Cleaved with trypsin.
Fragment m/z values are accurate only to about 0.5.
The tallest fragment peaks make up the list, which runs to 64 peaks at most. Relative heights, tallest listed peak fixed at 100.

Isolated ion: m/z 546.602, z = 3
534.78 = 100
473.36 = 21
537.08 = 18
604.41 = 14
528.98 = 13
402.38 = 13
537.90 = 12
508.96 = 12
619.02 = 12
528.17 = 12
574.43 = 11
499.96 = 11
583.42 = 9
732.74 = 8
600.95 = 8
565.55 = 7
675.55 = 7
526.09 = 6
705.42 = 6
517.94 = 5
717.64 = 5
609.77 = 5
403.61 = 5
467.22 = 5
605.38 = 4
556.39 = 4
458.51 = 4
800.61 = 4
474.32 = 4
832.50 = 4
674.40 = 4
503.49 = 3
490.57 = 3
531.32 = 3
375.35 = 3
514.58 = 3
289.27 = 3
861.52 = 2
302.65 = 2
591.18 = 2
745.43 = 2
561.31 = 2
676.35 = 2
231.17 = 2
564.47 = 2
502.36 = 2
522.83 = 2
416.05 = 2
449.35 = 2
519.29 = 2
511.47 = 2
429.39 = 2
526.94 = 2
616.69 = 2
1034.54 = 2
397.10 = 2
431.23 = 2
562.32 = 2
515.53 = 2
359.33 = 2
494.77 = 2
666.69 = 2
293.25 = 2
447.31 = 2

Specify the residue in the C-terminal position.
Arginine, symbol R.

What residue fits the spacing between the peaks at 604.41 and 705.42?
The interval measures 101.01 and matches threonine (T), residue mass 101.05.

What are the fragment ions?
- y2 +NR, 289.27
- y3 +L, 402.38
- y4 +A, 473.36
- y5 +M, 604.41
- y6 +T, 705.42
- b5, 503.49
- b7 +EL, 745.43
- b8 +S, 832.50
- b10 +TT, 1034.54
- b11²⁺ +M, 583.42
- b12²⁺ +A, 619.02
- b13²⁺ +L, 675.55
- b10-H2O²⁺, 508.96
- b11-H2O²⁺, 574.43
- y4 M+1, 474.32
- y5 M+1, 605.38

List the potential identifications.
1) SSGDRELSTTMALNR, 0.99